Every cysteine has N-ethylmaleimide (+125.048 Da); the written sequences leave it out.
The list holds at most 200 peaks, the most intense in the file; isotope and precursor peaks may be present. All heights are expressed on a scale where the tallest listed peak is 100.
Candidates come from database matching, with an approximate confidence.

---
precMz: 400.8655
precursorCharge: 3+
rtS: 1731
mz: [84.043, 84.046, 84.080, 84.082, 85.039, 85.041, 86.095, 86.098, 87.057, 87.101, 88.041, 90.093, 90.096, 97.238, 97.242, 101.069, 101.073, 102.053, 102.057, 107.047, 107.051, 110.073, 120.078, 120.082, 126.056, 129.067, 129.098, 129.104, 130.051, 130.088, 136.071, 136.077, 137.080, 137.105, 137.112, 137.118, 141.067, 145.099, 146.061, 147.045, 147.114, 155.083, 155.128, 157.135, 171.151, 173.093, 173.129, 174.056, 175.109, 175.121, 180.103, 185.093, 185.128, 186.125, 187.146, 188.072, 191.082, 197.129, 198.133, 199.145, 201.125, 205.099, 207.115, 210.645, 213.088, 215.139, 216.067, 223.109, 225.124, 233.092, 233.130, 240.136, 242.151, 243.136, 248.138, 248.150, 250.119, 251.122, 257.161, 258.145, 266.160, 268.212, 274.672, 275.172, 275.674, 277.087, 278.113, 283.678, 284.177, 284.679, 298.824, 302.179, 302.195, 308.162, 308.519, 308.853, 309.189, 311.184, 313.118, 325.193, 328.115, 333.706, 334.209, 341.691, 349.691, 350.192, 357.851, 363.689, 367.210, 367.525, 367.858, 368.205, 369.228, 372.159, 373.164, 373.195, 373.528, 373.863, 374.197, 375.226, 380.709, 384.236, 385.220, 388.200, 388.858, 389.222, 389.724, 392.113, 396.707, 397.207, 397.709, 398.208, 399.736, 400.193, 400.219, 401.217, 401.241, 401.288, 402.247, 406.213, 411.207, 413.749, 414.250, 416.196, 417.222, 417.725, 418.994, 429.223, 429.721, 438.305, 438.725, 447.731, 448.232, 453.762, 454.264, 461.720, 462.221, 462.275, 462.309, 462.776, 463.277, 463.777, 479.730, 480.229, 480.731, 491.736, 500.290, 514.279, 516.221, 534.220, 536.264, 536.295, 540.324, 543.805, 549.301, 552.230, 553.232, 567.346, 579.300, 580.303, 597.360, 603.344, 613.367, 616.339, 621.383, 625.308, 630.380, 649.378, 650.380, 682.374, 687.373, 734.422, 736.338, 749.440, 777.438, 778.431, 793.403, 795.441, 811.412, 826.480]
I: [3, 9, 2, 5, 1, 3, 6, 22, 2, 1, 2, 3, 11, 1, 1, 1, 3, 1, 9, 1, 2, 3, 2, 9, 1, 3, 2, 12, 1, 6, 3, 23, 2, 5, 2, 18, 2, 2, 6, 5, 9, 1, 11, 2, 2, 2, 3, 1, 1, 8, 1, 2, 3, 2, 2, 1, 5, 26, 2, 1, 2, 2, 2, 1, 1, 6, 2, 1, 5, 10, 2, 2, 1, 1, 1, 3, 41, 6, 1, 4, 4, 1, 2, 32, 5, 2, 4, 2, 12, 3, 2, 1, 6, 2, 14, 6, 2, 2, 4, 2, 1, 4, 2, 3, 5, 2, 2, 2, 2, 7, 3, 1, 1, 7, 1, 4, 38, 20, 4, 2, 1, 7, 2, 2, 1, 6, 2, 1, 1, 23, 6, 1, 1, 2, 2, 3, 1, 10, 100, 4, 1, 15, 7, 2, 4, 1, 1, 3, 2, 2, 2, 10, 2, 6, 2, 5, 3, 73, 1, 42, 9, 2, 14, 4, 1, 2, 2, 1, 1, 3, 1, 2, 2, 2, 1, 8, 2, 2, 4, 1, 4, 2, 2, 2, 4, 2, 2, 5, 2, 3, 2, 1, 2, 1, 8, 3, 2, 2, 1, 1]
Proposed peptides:
* ELM[+15.9949]EDEK[+8.0142]FK[+8.0142]	0.99
Molecular formula: C39[13C]12H81N7[15N]4O19S
Intensity explained: 20%
Bonds covered: 8 of 8
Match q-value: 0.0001
Protein match: Luciferin 4-monooxygenase (Dmel\CG6178, Q9VCC6)
Residues: 169-177
Organism: Drosophila melanogaster
Residues whose order the peaks leave open: none
Ion assignments: 84.04 is E-H2O immonium; 86.10 is L/I immonium; 102.06 is a1; 120.08 is F immonium; 137.12 is y1-H2O; 155.13 is y1; 215.14 is a2; 225.12 is b2-H2O; 243.14 is b2; 275.17 is y4-H2O(2+); 275.67 is y4-H2O(2+) 13C; 284.18 is y4(2+); 284.68 is y4(2+) 13C; 302.20 is y2; 341.69 is y5(2+); 357.85 is y8(3+); 372.16 is b3-H2O; 373.16 is b3-H2O 13C; 392.11 is int(M[+15.9949]ED); 397.21 is y6-H2O(2+); 397.71 is y6-H2O(2+) 13C; 398.21 is y6-H2O(2+) 13C2; 406.21 is y6(2+); 438.31 is y3; 447.73 is y7-CH4SO(2+); 448.23 is y7-CH4SO(2+) 13C; 479.73 is y7(2+); 480.23 is y7(2+) 13C; 480.73 is y7(2+) 13C2; 567.35 is y4; 682.37 is y5; 793.40 is y6-H2O; 811.41 is y6

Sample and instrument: organism=Drosophila melanogaster. Recorded for this sample: strain: S2R+; material: cells; silac mix: Hakai knockdown (heavy) vs lacZ control knockdown (light), forward. Proteolysis: trypsin. Instrument = Q Exactive Plus; fragmentation = HCD.